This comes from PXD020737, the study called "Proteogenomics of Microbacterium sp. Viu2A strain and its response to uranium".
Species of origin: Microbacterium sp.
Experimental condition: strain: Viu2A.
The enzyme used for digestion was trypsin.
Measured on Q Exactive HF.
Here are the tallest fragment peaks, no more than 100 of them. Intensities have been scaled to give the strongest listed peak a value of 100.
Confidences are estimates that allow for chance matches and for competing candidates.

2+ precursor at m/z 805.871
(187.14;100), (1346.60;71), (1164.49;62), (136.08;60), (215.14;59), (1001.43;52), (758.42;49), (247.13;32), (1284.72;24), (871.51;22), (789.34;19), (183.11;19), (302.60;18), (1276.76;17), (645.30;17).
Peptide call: LSSGHYSGPDYVTID
Confidence: good
Modified residues: none; Formula: C71H103N17O26; Monoisotopic mass: 1609.7260 Da; Share of listed intensity explained: 79%; Bonds covered: 5 of 14; Precursor neutral mass: 1609.727 Da; Order not fixed by the main ion series: L1-Y6, S7-G8, P9-D10, V12-T13, I14-D15
Annotated peaks: {"187.14": "int TI-CO", "1346.60": "b13-H2O", "1164.49": "b11", "136.08": "Y immonium", "215.14": "int TI", "1001.43": "b10", "247.13": "y2", "789.34": "b8", "183.11": "b2-H2O", "645.30": "b6"}